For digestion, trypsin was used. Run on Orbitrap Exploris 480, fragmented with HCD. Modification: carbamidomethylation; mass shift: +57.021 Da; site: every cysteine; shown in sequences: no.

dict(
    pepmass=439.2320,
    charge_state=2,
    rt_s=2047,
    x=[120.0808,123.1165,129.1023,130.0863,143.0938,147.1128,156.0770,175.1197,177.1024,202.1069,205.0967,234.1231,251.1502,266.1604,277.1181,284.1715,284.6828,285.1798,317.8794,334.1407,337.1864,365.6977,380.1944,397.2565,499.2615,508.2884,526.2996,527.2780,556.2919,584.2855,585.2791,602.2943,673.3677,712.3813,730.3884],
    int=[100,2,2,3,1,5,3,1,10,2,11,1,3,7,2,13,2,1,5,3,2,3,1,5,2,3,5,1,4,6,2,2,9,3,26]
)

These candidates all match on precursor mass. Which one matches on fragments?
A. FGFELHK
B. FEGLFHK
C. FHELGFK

The answer is FGFELHK, option A.

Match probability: 0.99
Matched peaks: 120.0808 immonium F; 730.3884 y6; 284.1715 y2; 205.0967 b2; 177.1024 a2; 673.3677 y5; 266.1604 y2-H2O; 526.2996 y4; 147.1128 y1; 397.2565 y3; 251.1502 internal-LH; 712.3813 y6-H2O; 334.1407 internal-GFE; 508.2884 y4-H2O; 365.6977 y6^2; 130.0863 y1-NH3; 337.1864 y5^2; 129.1023 y1-H2O; 277.1181 internal-FE; 380.1944 internal-ELH